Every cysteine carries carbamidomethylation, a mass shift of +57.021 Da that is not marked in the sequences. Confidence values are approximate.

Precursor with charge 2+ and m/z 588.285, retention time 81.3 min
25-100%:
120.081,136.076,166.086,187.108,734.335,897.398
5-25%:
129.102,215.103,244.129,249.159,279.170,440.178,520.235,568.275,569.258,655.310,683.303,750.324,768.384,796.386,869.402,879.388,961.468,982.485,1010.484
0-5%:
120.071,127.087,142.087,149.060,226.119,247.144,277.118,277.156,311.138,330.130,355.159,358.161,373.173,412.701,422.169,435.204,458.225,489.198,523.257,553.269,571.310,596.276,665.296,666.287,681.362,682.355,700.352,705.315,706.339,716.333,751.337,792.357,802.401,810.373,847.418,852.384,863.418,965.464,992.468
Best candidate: DVDKEFYLF 99%
Modified residues: none
Elemental formula: C57H78N10O17
Monoisotopic mass: 1174.5546 Da
Explained intensity: 79%
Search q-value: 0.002
Protein: Ceruloplasmin (Cp, P13635)
Organism: Rattus norvegicus
Measured neutral mass: 1174.555 Da
Termini: one end was not made by the enzyme
Order not fixed by the main ion series: D1-V2, E5-F6
Assignments: 166.086 y1 | 120.081 Imm-F | 187.108 a2 | 136.076 Imm-Y | 897.398 b7 | 734.335 b6 | 279.170 y2 | 869.402 a7 | 215.103 b2 | 961.468 y7 | 1010.484 b8 | 569.258 b5-H2O | 440.178 internal-EFY | 244.129 internal-DK | 568.275 internal-KEFY | 249.159 internal-YL-CO | 879.388 b7-H2O | 982.485 a8 | 458.225 b4 | 277.118 internal-EF | 706.339 a6 | 277.156 internal-YL | 553.269 internal-EFYL | 311.138 internal-FY | 373.173 internal-DKE | 330.130 b3 | 992.468 b8-H2O | 355.159 internal-DKE-H2O | 422.169 internal-EFY-H2O

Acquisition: Organism(s): Rattus norvegicus. The sample was digested using trypsin. Fragment spectra were generated by HCD and measured on Orbitrap Fusion.